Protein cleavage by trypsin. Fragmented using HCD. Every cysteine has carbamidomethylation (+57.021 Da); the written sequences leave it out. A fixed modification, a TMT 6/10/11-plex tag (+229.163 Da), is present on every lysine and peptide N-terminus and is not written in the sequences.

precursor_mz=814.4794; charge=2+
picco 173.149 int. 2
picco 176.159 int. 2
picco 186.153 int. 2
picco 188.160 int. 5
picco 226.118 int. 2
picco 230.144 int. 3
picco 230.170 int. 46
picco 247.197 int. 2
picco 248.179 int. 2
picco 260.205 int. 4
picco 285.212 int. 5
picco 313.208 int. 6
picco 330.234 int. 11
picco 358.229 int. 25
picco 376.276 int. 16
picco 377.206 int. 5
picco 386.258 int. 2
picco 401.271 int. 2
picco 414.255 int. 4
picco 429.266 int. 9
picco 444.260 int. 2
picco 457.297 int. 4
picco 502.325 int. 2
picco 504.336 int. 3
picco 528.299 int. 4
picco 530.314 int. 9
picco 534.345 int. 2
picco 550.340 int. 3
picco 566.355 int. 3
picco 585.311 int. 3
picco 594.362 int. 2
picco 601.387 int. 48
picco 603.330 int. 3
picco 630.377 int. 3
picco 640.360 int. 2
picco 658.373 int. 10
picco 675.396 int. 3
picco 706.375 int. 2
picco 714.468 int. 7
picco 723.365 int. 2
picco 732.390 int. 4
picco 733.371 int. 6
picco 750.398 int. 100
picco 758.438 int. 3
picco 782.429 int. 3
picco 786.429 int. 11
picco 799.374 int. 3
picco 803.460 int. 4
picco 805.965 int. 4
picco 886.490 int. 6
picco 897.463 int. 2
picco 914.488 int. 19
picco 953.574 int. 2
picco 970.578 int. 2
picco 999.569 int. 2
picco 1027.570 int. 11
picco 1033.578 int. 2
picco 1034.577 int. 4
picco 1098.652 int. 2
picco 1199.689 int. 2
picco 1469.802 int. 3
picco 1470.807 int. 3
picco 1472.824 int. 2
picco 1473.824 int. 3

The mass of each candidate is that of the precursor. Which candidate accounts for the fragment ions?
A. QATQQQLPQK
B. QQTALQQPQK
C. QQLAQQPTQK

A, which is QATQQQLPQK.

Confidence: 0.99
Ions assigned: y1 = 376.276, y2 = 504.336, y3 = 601.387, y4 = 714.468, y6 = 970.578, y7 = 1098.652, y8 = 1199.689, b1 = 358.229, b2 = 429.266, b3 = 530.314, b4 = 658.373, b5 = 786.429, b6 = 914.488, b7 = 1027.570, y6-NH3 = 953.574, b4-H2O = 640.360, b6-NH3 = 897.463, a1 = 330.234, a2 = 401.271, a3 = 502.325, a4 = 630.377, a5 = 758.438, a6 = 886.490, prec-NH3++ = 805.965, int(PQ) = 226.118, intact tag = 230.170